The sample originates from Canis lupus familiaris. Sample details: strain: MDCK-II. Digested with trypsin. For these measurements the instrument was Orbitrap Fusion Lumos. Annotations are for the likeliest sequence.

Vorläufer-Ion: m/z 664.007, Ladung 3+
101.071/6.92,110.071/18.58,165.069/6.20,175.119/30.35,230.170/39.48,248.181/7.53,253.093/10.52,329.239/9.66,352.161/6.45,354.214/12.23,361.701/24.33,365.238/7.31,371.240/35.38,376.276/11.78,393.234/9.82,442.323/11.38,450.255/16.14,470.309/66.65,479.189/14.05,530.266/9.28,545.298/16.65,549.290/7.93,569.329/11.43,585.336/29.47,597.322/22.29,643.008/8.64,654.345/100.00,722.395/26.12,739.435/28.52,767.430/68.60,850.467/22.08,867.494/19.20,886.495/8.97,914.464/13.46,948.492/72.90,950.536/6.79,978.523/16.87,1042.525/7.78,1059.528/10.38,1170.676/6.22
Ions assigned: 101.071 = imm(Q); 110.071 = imm(H); 175.119 = y1; 230.170 = tag ion; 253.093 = int HD; 352.161 = int HDV; 354.214 = y3-NH3; 361.701 = y6^2; 365.238 = a1; 371.240 = y3; 393.234 = b1; 450.255 = b2; 470.309 = y4; 479.189 = int PEHD; 530.266 = y9-NH3^2; 569.329 = a3; 585.336 = y5; 597.322 = b3; 654.345 = b4; 722.395 = y6; 739.435 = a5; 767.430 = b5; 850.467 = b6-CH4SO; 914.464 = b6; 948.492 = y8; 978.523 = b7-CH4SO; 1042.525 = b7; 1059.528 = y9-NH3
Proposed peptides:
1. (+229.16)-YGFGLM(+15.99)QPEHDVPVR (confidence 99%)
PTMs: a TMT 6/10/11-plex tag on the N-terminus and oxidation on M6
Calculated mass: 1988.9981 Da
Bonds covered: 12 of 14
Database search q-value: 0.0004
Protein match: Prostacyclin synthase (PTGIS, A0A8C0PCP8)
Protein positions: 488-502
Measured neutral mass: 1988.999 Da
Order not fixed by the main ion series: P8-E9, P13-V14